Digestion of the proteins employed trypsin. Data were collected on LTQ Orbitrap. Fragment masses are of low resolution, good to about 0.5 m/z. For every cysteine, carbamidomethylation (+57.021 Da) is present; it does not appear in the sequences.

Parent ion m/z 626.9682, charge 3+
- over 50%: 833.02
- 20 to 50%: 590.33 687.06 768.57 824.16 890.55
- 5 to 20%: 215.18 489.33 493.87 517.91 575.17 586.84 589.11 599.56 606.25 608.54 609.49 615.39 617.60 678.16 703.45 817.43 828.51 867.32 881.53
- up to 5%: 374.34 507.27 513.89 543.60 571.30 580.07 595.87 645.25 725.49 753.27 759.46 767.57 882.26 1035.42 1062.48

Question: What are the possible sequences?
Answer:
- VDEYVTHSMNLTDINK	0.99

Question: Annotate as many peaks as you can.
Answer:
- 833.02: y14 2+
- 768.57: y13 2+
- 890.55: y15 2+
- 687.06: y12 2+
- 590.33: y5
- 824.16: y14-H2O 2+
- 817.43: y7
- 703.45: y6
- 589.11: b10 2+
- 586.84: y10 2+
- 489.33: y4
- 678.16: y12-H2O 2+
- 881.53: y15-H2O 2+
- 606.25: b5
- 215.18: b2
- 759.46: y13-H2O 2+
- 1062.48: b9
- 645.25: b11 2+
- 507.27: b4
- 1035.42: y9
- 753.27: b13 2+
- 374.34: y3

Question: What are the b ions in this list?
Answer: b2, b4, b5, b9, b10, b11 and b13.

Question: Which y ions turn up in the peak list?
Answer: y3, y4, y5, y6, y7, y9, y10, y12, y13, y14 and y15.